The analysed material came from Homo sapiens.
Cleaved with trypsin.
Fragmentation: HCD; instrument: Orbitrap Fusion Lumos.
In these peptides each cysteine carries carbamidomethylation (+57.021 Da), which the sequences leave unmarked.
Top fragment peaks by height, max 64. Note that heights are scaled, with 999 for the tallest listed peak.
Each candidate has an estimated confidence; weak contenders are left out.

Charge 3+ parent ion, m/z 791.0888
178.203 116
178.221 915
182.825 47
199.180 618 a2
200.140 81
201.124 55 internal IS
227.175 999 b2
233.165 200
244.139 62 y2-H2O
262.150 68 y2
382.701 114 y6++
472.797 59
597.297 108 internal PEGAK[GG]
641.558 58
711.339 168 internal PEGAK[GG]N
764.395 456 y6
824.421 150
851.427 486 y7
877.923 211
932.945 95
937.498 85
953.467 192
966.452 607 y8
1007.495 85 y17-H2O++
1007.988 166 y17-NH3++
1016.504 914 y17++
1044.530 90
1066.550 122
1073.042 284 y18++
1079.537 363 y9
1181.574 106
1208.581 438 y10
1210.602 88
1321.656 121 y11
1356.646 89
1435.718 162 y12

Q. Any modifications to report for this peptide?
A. Yes; a diglycine remnant of ubiquitin on K8.

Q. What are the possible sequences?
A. IILPEGAK[GG]NIEIDSPYEISR
Conf.: 99%

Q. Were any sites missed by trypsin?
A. No site was missed.